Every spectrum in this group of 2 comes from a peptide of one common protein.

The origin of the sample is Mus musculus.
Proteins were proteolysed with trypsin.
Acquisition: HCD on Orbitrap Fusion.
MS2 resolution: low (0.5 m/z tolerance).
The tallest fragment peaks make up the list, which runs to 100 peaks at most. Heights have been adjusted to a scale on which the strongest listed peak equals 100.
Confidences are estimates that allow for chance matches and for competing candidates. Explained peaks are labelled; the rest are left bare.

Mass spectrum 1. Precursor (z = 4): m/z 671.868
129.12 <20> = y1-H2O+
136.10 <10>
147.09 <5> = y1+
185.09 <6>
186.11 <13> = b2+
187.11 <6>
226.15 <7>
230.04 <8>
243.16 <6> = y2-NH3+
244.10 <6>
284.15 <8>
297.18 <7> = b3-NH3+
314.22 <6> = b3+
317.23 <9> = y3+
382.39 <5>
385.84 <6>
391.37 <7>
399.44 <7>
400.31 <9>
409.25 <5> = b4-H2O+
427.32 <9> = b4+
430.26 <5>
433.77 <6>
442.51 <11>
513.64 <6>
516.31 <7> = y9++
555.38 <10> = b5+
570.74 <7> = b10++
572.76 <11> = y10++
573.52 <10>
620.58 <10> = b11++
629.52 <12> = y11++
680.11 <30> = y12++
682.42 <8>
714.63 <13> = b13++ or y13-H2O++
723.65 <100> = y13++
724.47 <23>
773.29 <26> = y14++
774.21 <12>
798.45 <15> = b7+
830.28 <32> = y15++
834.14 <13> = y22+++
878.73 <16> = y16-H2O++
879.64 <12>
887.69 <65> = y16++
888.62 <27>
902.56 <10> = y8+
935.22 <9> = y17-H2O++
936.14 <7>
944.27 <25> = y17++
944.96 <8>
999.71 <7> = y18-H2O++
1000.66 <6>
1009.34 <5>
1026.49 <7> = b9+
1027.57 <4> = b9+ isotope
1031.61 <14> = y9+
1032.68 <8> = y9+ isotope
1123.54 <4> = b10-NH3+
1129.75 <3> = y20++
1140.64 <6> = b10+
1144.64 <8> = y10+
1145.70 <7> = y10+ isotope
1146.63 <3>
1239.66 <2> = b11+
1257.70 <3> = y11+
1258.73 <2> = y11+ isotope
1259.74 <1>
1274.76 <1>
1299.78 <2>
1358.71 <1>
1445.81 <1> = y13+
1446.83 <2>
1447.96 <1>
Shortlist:
1. ANKLQNELDNVSTLLEEAEKKGIK: 99%

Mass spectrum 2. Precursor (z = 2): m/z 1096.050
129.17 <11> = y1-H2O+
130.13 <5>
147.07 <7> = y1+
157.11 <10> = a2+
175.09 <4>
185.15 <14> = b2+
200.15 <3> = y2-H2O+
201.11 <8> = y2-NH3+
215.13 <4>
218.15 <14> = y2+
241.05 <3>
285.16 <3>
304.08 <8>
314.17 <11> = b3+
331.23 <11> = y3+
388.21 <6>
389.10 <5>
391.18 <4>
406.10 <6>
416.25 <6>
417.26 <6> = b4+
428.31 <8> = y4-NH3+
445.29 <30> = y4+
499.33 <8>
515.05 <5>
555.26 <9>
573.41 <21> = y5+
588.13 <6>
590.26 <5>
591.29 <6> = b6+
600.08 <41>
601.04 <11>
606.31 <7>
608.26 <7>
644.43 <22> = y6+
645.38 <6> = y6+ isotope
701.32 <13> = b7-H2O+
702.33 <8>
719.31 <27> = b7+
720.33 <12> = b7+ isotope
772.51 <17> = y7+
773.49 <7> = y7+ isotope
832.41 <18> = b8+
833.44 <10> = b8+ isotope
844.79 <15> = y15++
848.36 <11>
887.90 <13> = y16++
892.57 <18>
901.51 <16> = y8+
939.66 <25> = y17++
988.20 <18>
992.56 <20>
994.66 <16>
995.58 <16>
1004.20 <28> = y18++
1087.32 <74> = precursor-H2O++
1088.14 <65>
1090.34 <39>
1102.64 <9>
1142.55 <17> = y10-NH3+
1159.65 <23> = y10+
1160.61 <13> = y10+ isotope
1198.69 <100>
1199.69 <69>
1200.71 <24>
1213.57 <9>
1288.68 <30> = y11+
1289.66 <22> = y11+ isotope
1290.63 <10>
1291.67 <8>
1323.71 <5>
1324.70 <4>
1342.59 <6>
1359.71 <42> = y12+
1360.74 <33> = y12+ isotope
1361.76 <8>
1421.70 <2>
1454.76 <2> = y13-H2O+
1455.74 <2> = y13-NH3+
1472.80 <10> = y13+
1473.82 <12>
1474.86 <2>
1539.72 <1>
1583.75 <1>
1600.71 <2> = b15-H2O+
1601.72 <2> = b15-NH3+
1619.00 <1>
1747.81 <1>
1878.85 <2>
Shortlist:
1. IAECSSQLAEEEEKAKNLAK: 99%

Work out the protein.
Myosin-10 (Myh10, Q61879).